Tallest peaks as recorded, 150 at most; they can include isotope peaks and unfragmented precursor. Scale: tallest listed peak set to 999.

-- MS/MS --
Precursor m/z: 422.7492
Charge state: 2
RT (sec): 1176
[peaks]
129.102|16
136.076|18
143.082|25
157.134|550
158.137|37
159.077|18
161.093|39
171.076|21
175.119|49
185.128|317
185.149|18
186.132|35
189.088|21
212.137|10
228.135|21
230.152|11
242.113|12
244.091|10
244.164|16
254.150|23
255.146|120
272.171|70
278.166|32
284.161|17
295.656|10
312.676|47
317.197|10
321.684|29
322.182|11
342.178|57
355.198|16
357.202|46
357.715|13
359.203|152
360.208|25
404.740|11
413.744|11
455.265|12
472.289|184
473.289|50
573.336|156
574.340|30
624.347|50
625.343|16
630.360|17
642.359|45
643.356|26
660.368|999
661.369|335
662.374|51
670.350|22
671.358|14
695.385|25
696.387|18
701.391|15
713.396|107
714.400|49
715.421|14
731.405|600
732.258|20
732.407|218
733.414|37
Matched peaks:
175.119 → y(1)
272.171 → y(2)
359.203 → y(3)
472.289 → y(4)
573.336 → y(5)
660.368 → y(6)
731.405 → y(7)
185.128 → b(2)
255.146 → y(2)-NH3
342.178 → y(3)-NH3
455.265 → y(4)-NH3
228.135 → y(4)-NH3++
278.166 → y(5)-H2O++
642.359 → y(6)-H2O
321.684 → y(6)-H2O++
713.396 → y(7)-H2O
357.202 → y(7)-H2O++
254.150 → b(3)-H2O
355.198 → b(4)-H2O
157.134 → a(2)
244.164 → a(3)
413.744 → p-H2O++
159.077 → int(AS)
161.093 → int(ST-CO)
171.076 → int(ST-H2O)
189.088 → int(ST)
158.137 → a(2) iso1
186.132 → b(2) iso1
322.182 → y(6)-H2O++ iso1
360.208 → y(3) iso1
473.289 → y(4) iso1
574.340 → y(5) iso1
643.356 → y(6)-H2O iso1
661.369 → y(6) iso1
662.374 → y(6) iso2
714.400 → y(7)-H2O iso1
732.407 → y(7) iso1
733.414 → y(7) iso2
Putative IDs:
1. IASTLSPR (prob. 0.99)
Modifications: none
Formula: C36H65N11O12
Calculated monoisotopic mass: 843.4814 Da
Intensity explained: 91%
Cleavages seen: 7 of 7
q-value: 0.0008
Protein match: Nucleoside permease NupC (nupC, P0AFF2)
Protein positions: 331-338

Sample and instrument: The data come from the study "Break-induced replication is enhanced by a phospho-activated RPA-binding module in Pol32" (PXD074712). Species in the dataset: Escherichia coli and Saccharomyces cerevisiae. Sample details: material: recombinant Trx-Pol32 RBM (aa 248-264) fusion protein expressed in E. coli; treatment: in vitro kinase reaction with TAP-tagged Cka2. Digestion of the proteins employed trypsin. Mass spectrometer: Orbitrap Exploris 480. Fragmentation method: HCD.